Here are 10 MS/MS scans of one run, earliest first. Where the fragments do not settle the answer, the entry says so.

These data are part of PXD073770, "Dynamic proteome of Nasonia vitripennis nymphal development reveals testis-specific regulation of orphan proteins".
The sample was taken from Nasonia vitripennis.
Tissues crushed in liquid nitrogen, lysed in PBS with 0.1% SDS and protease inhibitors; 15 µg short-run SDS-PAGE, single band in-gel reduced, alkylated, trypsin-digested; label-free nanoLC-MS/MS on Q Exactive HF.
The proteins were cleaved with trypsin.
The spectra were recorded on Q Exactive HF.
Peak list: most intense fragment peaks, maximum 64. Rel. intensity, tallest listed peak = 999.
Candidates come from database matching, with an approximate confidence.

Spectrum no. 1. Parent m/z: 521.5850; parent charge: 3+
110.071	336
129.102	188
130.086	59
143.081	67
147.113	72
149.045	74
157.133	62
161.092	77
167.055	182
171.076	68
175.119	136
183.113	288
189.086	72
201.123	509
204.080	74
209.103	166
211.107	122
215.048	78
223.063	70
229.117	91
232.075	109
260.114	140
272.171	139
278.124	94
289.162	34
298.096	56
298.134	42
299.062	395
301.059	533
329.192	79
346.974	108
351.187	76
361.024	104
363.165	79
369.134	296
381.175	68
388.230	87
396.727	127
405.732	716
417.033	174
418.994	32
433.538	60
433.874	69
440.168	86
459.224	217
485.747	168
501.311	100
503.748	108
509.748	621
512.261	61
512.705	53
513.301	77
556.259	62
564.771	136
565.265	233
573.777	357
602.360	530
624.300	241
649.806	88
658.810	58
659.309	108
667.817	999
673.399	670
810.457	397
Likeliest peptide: EVSTQTSESERPGR
Conf.: very strong, 99%
Chemical formula: C61H103N21O27
Mass error: -0.0 ppm
Organism: Nasonia vitripennis
Observed mass: 1561.733 Da
Explained peaks:
| m/z | ion |
|---|---|
| 175.119 | y1 |
| 201.123 | a2 |
| 211.107 | b2-18 |
| 229.117 | b2 |
| 329.192 | y3 |
| 351.187 | y6^2+ |
| 459.224 | y8^2+ |
| 509.748 | y9^2+ |
| 564.771 | y10-18^2+ |
| 565.265 | y10-17^2+ |
| 573.777 | y10^2+ |
| 624.300 | y11^2+ |
| 658.810 | y12-18^2+ |
| 659.309 | y12-17^2+ |
| 667.817 | y12^2+ |
Likely also present: AC(cam)HATIVNR, charge 2, m/z 521.27; its peaks: b2 232.075, y2 289.162, b3 369.134, y3 388.230, b4 440.168, y4 501.311, y5 602.360, y6 673.399, y7 810.457

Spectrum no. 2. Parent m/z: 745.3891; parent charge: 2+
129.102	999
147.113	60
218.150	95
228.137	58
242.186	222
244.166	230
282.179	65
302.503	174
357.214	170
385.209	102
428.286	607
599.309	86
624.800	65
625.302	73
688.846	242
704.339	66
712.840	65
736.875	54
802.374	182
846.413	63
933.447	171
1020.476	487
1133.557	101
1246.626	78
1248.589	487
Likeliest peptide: LKDISSANC(cam)EKPK
Conf.: very strong, 99%
Chemical formula: C62H108N18O22S
Mass error: +2.0 ppm
Organism: Nasonia vitripennis
Observed mass: 1488.764 Da
Explained peaks:
| m/z | ion |
|---|---|
| 129.102 | y1-18 |
| 147.113 | y1 |
| 242.186 | b2 |
| 244.166 | y2 |
| 357.214 | b3 |
| 624.800 | y11^2+ |
| 625.302 | y11^2+ M+1 |
| 688.846 | y12^2+ |
| 736.875 | parent-17^2+ |
| 846.413 | y7 |
| 933.447 | y8 |
| 1020.476 | y9 |
| 1133.557 | y10 |
| 1248.589 | y11 |

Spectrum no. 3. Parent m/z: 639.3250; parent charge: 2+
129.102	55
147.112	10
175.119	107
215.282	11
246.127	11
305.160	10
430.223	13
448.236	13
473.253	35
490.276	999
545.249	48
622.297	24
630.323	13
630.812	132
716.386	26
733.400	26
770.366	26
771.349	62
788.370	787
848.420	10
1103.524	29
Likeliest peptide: C(cam)LRDKDPAFR
Conf.: strong, 90%
Chemical formula: C54H88N18O16S
Mass error: +0.6 ppm
Organism: Nasonia vitripennis
Observed mass: 1276.635 Da
Explained peaks:
| m/z | ion |
|---|---|
| 175.119 | y1 |
| 246.127 | a2 |
| 305.160 | y2-17 |
| 430.223 | b3 |
| 473.253 | y4-17 |
| 490.276 | y4 |
| 545.249 | b4 |
| 630.323 | parent-18^2+ |
| 630.812 | parent-17^2+ |
| 733.400 | y6 |
| 770.366 | b6-18 |
| 771.349 | b6-17 |
| 788.370 | b6 |
| 848.420 | y7 |
| 1103.524 | b9 |

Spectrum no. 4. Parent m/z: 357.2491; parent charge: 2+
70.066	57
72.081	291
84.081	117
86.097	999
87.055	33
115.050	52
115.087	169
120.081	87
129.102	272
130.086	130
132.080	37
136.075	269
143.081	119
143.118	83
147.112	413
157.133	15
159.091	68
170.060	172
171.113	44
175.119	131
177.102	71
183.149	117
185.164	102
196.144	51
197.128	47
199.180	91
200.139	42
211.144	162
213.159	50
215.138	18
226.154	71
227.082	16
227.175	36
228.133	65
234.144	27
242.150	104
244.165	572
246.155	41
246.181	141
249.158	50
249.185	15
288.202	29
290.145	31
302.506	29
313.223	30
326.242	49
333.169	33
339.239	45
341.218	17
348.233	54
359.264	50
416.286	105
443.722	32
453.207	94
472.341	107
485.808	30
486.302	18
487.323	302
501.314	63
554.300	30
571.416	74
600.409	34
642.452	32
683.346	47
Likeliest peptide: AAVLLVK
Conf.: weak, 50%
Not ruled out: AAVIIVK (weak, 50%)
These differ only by I and L, which have the same mass.
Observed mass: 712.484 Da
Explained peaks for the leading candidate:
| m/z | ion |
|---|---|
| 72.081 | immonium V |
| 84.081 | immonium K-17 |
| 86.097 | immonium L/I |
| 115.087 | a2 |
| 129.102 | y1-18 |
| 130.086 | y1-17 |
| 143.081 | b2 |
| 147.112 | y1 |
| 242.150 | b3 |
| 246.181 | y2 |
| 326.242 | internal VLL |
| 359.264 | y3 |
| 571.416 | y5 |
| 642.452 | y6 |

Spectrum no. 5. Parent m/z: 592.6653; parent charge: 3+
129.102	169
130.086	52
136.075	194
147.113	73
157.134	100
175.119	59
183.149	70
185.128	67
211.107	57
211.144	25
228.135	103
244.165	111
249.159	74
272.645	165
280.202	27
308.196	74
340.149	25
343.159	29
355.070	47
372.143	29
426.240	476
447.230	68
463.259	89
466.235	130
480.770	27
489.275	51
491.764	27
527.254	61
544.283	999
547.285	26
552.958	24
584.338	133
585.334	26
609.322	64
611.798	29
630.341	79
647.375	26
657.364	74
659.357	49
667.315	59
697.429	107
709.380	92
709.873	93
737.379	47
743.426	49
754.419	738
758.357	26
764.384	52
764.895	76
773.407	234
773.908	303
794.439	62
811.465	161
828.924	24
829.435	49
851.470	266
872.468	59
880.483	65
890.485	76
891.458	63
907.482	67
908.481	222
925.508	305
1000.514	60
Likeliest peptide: KINEVLNNPPIPGSQR
Conf.: very strong, 99%
Chemical formula: C77H130N24O24
Mass error: +2.9 ppm
Observed mass: 1774.974 Da
Explained peaks:
| m/z | ion |
|---|---|
| 175.119 | y1 |
| 183.149 | internal PI-28 |
| 211.144 | internal PI |
| 228.135 | internal IN |
| 272.645 | y5^2+ |
| 308.196 | internal PPI |
| 343.159 | internal NEV |
| 426.240 | y8^2+ |
| 447.230 | y4 |
| 463.259 | b8^2+ |
| 527.254 | y5-17 |
| 544.283 | y5 |
| 584.338 | b5 |
| 657.364 | y6 |
| 697.429 | b6 |
| 754.419 | y7 |
| 794.439 | b7-17 |
| 811.465 | b7 |
| 851.470 | y8 |
| 908.481 | b8-17 |
| 925.508 | b8 |

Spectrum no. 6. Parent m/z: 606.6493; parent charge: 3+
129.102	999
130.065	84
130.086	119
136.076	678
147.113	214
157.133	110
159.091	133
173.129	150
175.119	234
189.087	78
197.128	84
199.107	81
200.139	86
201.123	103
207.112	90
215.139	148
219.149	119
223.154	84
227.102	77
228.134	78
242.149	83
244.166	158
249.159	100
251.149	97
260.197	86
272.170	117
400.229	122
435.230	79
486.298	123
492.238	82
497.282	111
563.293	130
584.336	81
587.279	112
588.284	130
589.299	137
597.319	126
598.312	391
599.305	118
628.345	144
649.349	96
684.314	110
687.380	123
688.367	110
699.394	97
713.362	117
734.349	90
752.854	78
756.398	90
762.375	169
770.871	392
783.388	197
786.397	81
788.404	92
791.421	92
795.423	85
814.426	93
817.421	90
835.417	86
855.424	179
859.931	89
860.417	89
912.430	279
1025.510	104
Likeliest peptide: VFTREEIEDGPPLSTK
Conf.: strong, 90%
Chemical formula: C80H128N20O28
Mass error: +3.0 ppm
Organism: Nasonia vitripennis
Observed mass: 1816.926 Da
Explained peaks:
| m/z | ion |
|---|---|
| 129.102 | y1-18 |
| 130.086 | y1-17 |
| 147.113 | y1 |
| 219.149 | a2 |
| 699.394 | y7 |
| 762.375 | b6 |
| 786.397 | y14^2+ |
| 814.426 | y8 |
| 859.931 | y15^2+ |
Likely also present: STIEVDSFTSK, charge 2, m/z 607.30; its peaks: b2 189.087, y6 684.314, y7 783.388, y8 912.430, y9 1025.510

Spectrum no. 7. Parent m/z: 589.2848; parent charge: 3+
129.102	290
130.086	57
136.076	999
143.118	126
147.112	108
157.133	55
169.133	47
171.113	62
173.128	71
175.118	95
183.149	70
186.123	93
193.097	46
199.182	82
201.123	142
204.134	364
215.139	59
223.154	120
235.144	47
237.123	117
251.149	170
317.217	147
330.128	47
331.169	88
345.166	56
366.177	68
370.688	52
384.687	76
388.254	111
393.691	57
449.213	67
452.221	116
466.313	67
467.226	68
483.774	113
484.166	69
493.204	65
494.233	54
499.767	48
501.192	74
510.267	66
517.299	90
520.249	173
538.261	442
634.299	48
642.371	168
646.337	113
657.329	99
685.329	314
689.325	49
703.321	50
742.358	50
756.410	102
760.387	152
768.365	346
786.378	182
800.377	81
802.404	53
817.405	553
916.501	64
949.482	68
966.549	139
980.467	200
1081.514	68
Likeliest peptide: HIDTAFTYGNEEAIGK
Conf.: very strong, 99%
Chemical formula: C78H116N20O27
Mass error: +0.4 ppm
Organism: Nasonia vitripennis
Observed mass: 1764.833 Da
Explained peaks:
| m/z | ion |
|---|---|
| 129.102 | y1-18 |
| 130.086 | y1-17 |
| 136.076 | immonium Y |
| 143.118 | internal IG-28 |
| 147.112 | y1 |
| 171.113 | internal IG |
| 186.123 | y2-18 |
| 204.134 | y2 |
| 223.154 | a2 |
| 251.149 | b2 |
| 317.217 | y3 |
| 330.128 | internal EEA |
| 366.177 | b3 |
| 384.687 | b7-18^2+ |
| 388.254 | y4 |
| 393.691 | b7^2+ |
| 449.213 | b4-18 |
| 467.226 | b4 |
| 510.267 | a5 |
| 517.299 | y5 |
| 520.249 | b5-18 |
| 538.261 | b5 |
| 646.337 | y6 |
| 685.329 | b6 |
| 760.387 | y7 |
| 768.365 | b7-18 |
| 786.378 | b7 |
| 800.377 | y8-17 |
| 817.405 | y8 |
| 980.467 | y9 |
| 1081.514 | y10 |

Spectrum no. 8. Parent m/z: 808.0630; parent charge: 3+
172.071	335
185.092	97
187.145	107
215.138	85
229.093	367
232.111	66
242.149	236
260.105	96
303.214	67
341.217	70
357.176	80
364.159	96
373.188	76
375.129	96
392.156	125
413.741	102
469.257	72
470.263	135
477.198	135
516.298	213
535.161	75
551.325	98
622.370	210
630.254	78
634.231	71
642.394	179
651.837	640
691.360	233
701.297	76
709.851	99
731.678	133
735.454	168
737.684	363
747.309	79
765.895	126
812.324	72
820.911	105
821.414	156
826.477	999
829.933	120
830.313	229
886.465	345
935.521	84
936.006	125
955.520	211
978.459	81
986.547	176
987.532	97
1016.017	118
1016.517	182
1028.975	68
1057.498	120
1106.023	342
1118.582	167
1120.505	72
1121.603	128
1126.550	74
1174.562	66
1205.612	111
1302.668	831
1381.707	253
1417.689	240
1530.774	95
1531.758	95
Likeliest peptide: NGGYC(cam)VLQIDPSYEPSPIERK
Conf.: very strong, 99%
Chemical formula: C106H164N28O35S
Mass error: +1.5 ppm
Organism: Nasonia vitripennis
Observed mass: 2421.167 Da
Explained peaks:
| m/z | ion |
|---|---|
| 172.071 | b2 |
| 185.092 | internal PS |
| 229.093 | b3 |
| 232.111 | internal C(cam)V-28 |
| 242.149 | internal LQ |
| 260.105 | internal C(cam)V |
| 303.214 | y2 |
| 341.217 | internal VLQ |
| 357.176 | internal QID |
| 364.159 | a4 |
| 373.188 | internal C(cam)VL |
| 375.129 | b4-17 |
| 392.156 | b4 |
| 413.741 | y7^2+ |
| 469.257 | y8-18^2+ |
| 477.198 | internal PSYE |
| 535.161 | b5-17 |
| 634.231 | b6-17 |
| 642.394 | y5 |
| 651.837 | y11^2+ |
| 747.309 | b7-17 |
| 765.895 | y13^2+ |
| 820.911 | y14-18^2+ |
| 821.414 | y14-17^2+ |
| 826.477 | y7 |
| 886.465 | y15^2+ |
| 936.006 | y16^2+ |
| 955.520 | y8 |
| 1016.017 | y17^2+ |
| 1016.517 | y17^2+ M+1 |
| 1118.582 | y9 |
| 1120.505 | b10 |
| 1205.612 | y10 |
| 1302.668 | y11 |
| 1417.689 | y12 |
| 1530.774 | y13 |
Likely also present: ITPGTGGMEAEPYGEEALAFTRK, charge 3, m/z 809.06; its peaks: b2 215.138, b5 470.263, y4 551.325, y5 622.370, y6 735.454, y12 1381.707

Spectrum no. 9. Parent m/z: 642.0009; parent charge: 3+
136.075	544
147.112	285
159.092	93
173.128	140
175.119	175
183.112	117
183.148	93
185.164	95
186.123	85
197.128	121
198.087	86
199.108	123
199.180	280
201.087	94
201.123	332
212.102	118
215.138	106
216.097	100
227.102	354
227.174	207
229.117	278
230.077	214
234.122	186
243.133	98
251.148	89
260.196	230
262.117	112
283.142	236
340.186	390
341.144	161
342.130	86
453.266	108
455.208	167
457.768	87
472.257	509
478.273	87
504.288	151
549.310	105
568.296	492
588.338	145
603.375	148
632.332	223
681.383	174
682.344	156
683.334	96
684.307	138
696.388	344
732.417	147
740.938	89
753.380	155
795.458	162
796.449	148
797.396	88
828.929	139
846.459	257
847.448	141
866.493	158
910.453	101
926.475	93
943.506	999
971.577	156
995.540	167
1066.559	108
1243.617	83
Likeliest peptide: IDPELIDNAPNETIEIK
Conf.: very strong, 99%
Chemical formula: C84H138N20O31
Mass error: -1.5 ppm
Organism: Nasonia vitripennis
Observed mass: 1922.981 Da
Explained peaks:
| m/z | ion |
|---|---|
| 147.112 | y1 |
| 201.123 | a2 |
| 229.117 | b2 |
| 260.196 | y2 |
| 340.186 | internal PEL |
| 341.144 | internal PNE |
| 342.130 | internal DPE |
| 453.266 | internal PELI |
| 455.208 | b4 |
| 472.257 | y8^2+ |
| 568.296 | b5 |
| 603.375 | y5 |
| 681.383 | b6 |
| 732.417 | y6 |
| 846.459 | y7 |
| 910.453 | b8 |
| 926.475 | y8-17 |
| 943.506 | y8 |
| 1243.617 | y11 |

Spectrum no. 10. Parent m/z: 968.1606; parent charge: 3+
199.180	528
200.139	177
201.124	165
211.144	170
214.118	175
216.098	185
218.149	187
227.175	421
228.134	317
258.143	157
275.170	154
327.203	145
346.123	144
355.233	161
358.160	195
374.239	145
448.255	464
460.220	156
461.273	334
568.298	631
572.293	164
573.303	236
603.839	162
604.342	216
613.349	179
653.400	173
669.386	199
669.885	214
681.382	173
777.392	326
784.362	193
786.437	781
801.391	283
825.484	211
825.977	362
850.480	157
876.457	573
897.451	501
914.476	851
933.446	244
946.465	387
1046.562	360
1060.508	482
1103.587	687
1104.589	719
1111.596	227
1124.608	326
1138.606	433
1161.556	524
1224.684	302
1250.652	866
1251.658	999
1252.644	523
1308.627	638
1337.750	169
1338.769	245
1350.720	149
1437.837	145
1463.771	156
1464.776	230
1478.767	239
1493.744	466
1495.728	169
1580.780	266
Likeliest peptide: LAM(ox)QLNNLPLIEDIFTNC(cam)PDLSVQK
Conf.: very strong, 99%
Chemical formula: C127H208N32O41S2
Mass error: -0.6 ppm
Organism: Nasonia vitripennis
Observed mass: 2901.460 Da
Explained peaks:
| m/z | ion |
|---|---|
| 258.143 | y2-17 |
| 275.170 | y2 |
| 358.160 | internal IED |
| 374.239 | y3 |
| 460.220 | b4 |
| 461.273 | y4 |
| 568.298 | internal PLIED |
| 573.303 | b5 |
| 681.382 | internal PLIEDI |
| 784.362 | b7-17 |
| 786.437 | y7 |
| 801.391 | b7 |
| 850.480 | b8-64 |
| 897.451 | b8-17 |
| 914.476 | b8 |
| 946.465 | y8 |
| 1060.508 | y9 |
| 1124.608 | b10 |
| 1161.556 | y10 |
| 1308.627 | y11 |
| 1463.771 | b13-18 |
| 1464.776 | b13-18 M+1 |
Likely also present: ILTEDPKVQSILVNVFGGIVNC(cam)ATIAK, charge 3, m/z 967.21; its peaks: y2 218.149, b2 227.175, b5 572.293, y7 777.392, y8 876.457, y10 1046.562, y11 1103.587, b10 1111.596, b11 1224.684, y12 1250.652